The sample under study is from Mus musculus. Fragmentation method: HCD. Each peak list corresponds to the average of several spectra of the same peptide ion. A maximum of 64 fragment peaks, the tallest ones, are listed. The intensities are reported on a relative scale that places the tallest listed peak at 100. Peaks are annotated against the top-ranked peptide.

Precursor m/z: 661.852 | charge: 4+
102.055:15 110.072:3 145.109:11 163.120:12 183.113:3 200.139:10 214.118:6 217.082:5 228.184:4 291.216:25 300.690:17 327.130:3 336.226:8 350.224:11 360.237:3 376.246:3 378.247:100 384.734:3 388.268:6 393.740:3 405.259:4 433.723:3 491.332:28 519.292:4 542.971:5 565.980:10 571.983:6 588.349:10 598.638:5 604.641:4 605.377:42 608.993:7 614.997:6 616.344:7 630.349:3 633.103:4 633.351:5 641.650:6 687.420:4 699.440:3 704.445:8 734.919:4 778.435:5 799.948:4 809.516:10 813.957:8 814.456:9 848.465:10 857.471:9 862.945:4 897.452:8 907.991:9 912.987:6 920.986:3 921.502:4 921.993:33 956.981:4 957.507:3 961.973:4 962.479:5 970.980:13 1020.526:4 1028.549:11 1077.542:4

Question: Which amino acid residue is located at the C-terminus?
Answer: Lysine [K].

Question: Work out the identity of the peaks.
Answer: y1 (291.216), y2 (378.247), y3 (491.332), y4 (605.377), y5 (704.445), b13++ (862.945), b14+++ (604.641), b15++ (970.980), b16++ (1020.526), b17++ (1077.542), y2-H2O (360.237), y4-NH3 (588.349), y5-NH3 (687.420), b3-H3PO4++ (300.690), b4-H3PO4 (699.440), b4-H3PO4++ (350.224), b5-H3PO4++ (393.740), b5-H2O++ (433.723), b11-H3PO4++ (734.919), b12-H3PO4++ (778.435), b13-H3PO4++ (813.957), b14-H3PO4++ (857.471), b14-H2O++ (897.452), b15-H3PO4++ (921.993), b15-H2O++ (961.973), b15-NH3++ (962.479), b17-H3PO4++ (1028.549), VN internal (214.118), SE internal (217.082), immonium E (102.055), whole tag (145.109), b13-H3PO4++ isotope (814.456)

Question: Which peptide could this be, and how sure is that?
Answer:
1. (+144.10)-K(+144.10)NS(+79.97)VSINRPAMSASEVNISK(+144.10), probability 0.95

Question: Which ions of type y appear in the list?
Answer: y1, y2, y3, y4 and y5.